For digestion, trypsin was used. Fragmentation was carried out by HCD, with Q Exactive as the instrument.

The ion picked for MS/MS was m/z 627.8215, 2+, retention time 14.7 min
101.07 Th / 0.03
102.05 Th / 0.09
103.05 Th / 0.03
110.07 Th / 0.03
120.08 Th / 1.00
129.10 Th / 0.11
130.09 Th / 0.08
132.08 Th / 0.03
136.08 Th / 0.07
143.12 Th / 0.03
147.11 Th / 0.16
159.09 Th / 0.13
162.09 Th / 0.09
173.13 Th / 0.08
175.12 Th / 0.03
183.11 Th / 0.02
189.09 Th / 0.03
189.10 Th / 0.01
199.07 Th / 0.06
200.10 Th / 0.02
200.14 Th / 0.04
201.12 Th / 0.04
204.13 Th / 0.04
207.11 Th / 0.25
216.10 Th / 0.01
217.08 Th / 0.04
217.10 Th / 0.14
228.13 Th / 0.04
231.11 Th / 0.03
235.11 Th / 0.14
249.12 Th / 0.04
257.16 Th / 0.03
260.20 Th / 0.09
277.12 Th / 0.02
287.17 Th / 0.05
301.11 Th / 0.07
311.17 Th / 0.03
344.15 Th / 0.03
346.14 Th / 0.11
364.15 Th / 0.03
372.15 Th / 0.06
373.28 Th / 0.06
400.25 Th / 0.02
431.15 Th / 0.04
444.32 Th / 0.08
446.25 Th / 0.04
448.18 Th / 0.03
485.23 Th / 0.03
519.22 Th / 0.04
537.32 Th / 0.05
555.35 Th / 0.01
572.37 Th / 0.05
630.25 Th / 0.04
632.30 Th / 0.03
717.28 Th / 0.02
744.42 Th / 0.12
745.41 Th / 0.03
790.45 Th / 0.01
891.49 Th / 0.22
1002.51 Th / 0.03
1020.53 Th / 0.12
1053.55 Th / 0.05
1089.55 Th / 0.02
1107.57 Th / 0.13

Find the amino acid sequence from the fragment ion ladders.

The precursor ion (m/z 627.8215, charge 2+) has a neutral mass of 1253.628 Da.

In the y series, reading runs from the C-terminus and begins at water plus a proton (19.018):
y1 147.11: +128.09 = K
y2 260.20: +113.09 = L/I
y3 373.28: +113.08 = L/I
y4 444.32: +71.04 = A
y5 572.37: +128.05 = Q
y6 744.42: +172.05 = D(+57.02)
y7 891.49: +147.07 = F
y8 1020.53: +129.04 = E
y9 1107.57: +87.04 = S
Subtract the last y ion from the whole peptide (MH+): 147.07 = F

b series | from N-terminus | start H+ (1.007):
b2 235.11: +234.10 = possibly A + Y, or F + S, or H + P (order not shown)
b3 364.15: +129.04 = E

The peptide FSEFD(+57.02)QALLK is the match, with a theoretical mass of 1253.629 Da. The ladders do not distinguish L from I.

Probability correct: 90%
Peak labels:
  147.11 y1
  260.20 y2
  373.28 y3
  444.32 y4
  572.37 y5
  744.42 y6
  891.49 y7
  446.25 y7++
  1020.53 y8
  1107.57 y9
  235.11 b2
  364.15 b3
  129.10 y1-H2O
  130.09 y1-NH3
  555.35 y5-NH3
  1089.55 y9-H2O
  217.10 b2-H2O
  346.14 b3-H2O
  207.11 a2
  200.10 int QA
  249.12 int EF-CO
  277.12 int EF
  301.11 int D(+57.02)Q
  372.15 int D(+57.02)QA
  448.18 int FD(+57.02)Q
  485.23 int D(+57.02)QAL
  519.22 int FD(+57.02)QA
  101.07 immonium Q
  102.05 immonium E
  120.08 immonium F